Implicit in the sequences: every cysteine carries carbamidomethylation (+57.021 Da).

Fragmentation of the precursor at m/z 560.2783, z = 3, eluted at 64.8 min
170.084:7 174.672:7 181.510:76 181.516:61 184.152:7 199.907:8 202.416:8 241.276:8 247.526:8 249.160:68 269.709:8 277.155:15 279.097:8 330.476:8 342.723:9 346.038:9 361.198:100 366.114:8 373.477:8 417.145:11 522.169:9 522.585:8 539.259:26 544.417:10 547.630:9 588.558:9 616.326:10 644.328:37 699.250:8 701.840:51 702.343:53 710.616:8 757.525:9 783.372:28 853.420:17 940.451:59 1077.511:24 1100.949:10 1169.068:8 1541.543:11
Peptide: LYDPLHSTYLDWR
Confidence: 99%
Modifications: none
Molecular formula: C79H111N19O22
Theoretical neutral mass: 1677.8151 Da
Error: -1.2 ppm
Share of listed intensity explained: 58%
Cleavages seen: 7 of 12
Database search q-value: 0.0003
Observed mass: 1677.813 Da
Stretches of unproven order: P4-L5, T8-D11, W12-R13
Fragment annotation: 249.160 (a2); 277.155 (b2); 279.097 (int YD); 361.198 (y2); 522.585 (y12^3); 539.259 (y8^2); 644.328 (y10^2); 701.840 (y11^2); 702.343 (y11^2+i); 783.372 (y12^2); 853.420 (y6); 940.451 (y7); 1077.511 (y8)

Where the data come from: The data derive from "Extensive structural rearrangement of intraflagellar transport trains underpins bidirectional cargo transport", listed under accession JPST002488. Derived from Chlamydomonas reinhardtii. The study determines the structure of retrograde intraflagellar transport trains in Chlamydomonas cilia using cryo-electron tomography and in situ cross-linking mass spectrometry. Cilia from a temperature-sensitive dynein-2 mutant, shifted to the restrictive temperature to enrich retrograde trains, were cross-linked with DSSO during deciliation. Size-exclusion fractions of the digest were analysed by LC-MS in two independent preparations. Sample details: strain: CC-4422 (dhc1b-3, mt+); genotype: dhc1b-3 temperature-sensitive dynein-2 heavy chain mutant; material: cilia; treatment: 34 °C for 10 hours, in situ DSSO cross-linking; medium: Tris-acetate-phosphate (TAP); extract: DSSO cross-linked peptides, size exclusion chromatography fraction; fraction: SEC B12. Digestion of the proteins employed trypsin. MS instrument: Orbitrap Eclipse.